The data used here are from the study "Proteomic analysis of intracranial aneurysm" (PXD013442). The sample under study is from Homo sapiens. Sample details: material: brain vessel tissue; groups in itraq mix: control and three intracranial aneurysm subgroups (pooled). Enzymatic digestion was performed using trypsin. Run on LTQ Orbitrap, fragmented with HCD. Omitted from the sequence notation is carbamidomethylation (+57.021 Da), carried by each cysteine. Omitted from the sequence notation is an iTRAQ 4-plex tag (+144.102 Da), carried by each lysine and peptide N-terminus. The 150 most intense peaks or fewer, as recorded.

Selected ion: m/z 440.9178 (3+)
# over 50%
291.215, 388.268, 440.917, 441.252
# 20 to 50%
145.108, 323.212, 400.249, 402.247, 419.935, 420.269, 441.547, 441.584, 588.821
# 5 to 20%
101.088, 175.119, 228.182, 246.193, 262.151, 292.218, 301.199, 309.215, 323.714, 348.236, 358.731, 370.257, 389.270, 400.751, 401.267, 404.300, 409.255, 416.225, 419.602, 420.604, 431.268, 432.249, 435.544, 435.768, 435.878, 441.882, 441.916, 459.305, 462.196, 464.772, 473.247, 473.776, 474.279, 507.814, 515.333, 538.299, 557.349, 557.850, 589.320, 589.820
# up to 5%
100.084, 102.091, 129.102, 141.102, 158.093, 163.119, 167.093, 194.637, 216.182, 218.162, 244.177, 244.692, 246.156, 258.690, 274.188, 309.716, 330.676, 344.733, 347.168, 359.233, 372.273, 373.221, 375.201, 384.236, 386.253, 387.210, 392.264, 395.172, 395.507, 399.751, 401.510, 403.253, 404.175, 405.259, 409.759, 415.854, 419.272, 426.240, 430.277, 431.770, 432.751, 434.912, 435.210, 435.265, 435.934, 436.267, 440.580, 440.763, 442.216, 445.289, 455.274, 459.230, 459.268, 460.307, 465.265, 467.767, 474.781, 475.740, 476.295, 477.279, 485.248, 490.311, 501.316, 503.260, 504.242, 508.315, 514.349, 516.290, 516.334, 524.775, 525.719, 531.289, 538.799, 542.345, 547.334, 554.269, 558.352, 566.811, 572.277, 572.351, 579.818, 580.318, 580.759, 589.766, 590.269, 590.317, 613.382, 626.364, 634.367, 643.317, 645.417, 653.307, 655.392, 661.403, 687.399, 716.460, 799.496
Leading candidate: TEEREQIK
Certainty: 98%
Molecular formula: C50[13C]6H97N15[15N]2O19; Calculated mass: 1319.7289 Da; Mass error: +2.0 ppm; Intensity explained: 37%; Cleavages seen: 6 of 7; Observed mass: 1319.732 Da; Order not shown by the fragments: E5-Q6
Matched peaks: 145.108 cleaved tag, 218.162 a1, 246.156 b1, 274.188 y1-NH3, 291.215 y1, 292.218 y1 isotope, 330.676 b4^2+, 375.201 b2, 400.249 y5-H2O^2+, 400.751 y5-H2O^2+ isotope, 404.300 y2, 409.255 y5^2+, 409.759 y5^2+ isotope, 434.912 precursor-H2O^3+, 440.917 precursor^3+, 441.252 precursor^3+ isotope, 441.584 precursor^3+ 2nd isotope, 441.916 precursor^3+ 3rd isotope, 459.230 b6^2+, 464.772 y6-H2O^2+, 465.265 y6-NH3^2+, 473.776 y6^2+, 474.279 y6^2+ isotope, 474.781 y6^2+ 2nd isotope, 504.242 b3, 514.349 y3-H2O, 515.333 y3-NH3, 516.334 y3-NH3 isotope, 538.299 y7^2+, 538.799 y7^2+ isotope, 643.317 b4-NH3, 661.403 y4, 799.496 y5-H2O